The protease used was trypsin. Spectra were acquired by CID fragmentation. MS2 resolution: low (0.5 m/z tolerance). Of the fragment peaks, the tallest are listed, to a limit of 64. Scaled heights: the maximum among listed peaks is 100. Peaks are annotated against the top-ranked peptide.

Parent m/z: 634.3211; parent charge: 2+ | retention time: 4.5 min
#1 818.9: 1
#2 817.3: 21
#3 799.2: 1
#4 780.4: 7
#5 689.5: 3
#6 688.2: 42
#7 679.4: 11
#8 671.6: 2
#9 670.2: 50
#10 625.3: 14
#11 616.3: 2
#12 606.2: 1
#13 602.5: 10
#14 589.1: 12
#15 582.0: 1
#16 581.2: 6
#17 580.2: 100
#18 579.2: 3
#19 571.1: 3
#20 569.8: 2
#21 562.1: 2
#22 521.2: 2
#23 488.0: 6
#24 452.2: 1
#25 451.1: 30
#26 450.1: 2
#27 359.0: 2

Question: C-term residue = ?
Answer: K, that is, lysine.

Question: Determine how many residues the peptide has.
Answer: Number of residues: 8.

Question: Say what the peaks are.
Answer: y1 +K[iTRAQ8plex] at 451.1 | y2 +E at 580.2 | y3 +V at 679.4 | y4 +T at 780.4 | y7²⁺ +NDE at 569.8 | b4 at 488.0 | b5 +T at 589.1 | b6 +V at 688.2 | b7 +E at 817.3 | y2-H2O at 562.1 | b5-H2O at 571.1 | b6-H2O at 670.2 | prec-H2O²⁺ at 625.3 | y1 13C at 452.2 | y2 13C at 581.2

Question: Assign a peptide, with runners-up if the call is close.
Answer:
* [Acetyl]-SNDETVEK[iTRAQ8plex] | almost certain

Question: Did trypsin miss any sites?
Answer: None present.

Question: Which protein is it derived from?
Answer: Tryptophan--tRNA ligase, cytoplasmic (WRS1, Q12109), residues 2 to 9.